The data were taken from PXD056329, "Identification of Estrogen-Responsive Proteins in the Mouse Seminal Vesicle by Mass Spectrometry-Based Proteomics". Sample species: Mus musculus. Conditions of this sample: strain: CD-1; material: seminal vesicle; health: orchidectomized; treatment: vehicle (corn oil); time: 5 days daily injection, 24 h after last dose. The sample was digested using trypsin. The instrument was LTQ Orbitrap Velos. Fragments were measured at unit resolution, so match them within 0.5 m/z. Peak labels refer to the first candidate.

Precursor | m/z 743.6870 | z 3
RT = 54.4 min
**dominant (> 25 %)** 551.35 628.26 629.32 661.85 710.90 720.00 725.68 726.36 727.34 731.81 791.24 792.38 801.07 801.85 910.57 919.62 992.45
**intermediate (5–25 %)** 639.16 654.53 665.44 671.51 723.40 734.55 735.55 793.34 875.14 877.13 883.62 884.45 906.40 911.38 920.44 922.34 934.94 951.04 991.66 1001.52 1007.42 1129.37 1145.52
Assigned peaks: no ion series assigned
Plausible peptides: none found
Measured neutral mass: 2228.039 Da